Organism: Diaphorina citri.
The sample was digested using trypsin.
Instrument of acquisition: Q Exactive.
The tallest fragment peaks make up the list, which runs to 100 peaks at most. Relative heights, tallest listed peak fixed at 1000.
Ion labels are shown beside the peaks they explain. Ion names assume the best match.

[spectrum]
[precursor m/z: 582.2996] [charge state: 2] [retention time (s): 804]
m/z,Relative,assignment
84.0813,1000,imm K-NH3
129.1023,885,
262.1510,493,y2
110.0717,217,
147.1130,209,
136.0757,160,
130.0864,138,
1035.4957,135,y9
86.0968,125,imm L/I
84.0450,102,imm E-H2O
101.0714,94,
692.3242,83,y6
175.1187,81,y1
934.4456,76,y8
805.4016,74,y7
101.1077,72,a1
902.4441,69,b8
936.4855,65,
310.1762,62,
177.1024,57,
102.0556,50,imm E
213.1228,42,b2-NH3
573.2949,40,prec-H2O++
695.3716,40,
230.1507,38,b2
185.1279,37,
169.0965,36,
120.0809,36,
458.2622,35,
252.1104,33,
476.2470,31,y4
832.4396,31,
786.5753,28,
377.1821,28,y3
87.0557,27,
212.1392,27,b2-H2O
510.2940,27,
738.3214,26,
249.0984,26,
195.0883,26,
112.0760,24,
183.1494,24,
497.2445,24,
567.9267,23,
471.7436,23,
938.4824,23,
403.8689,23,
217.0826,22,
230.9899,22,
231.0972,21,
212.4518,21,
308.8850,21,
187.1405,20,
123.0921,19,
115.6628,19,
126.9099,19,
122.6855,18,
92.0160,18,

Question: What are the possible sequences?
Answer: KTELSEVDSR
Assignment confidence: near certain, 99%

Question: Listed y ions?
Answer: y1, y2, y3, y4, y6, y7, y8 and y9.

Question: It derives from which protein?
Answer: Lamin Dm0 (LOC103510146, A0A1S3D420), residues 254 to 263; number of other genes with the same peptide: 2.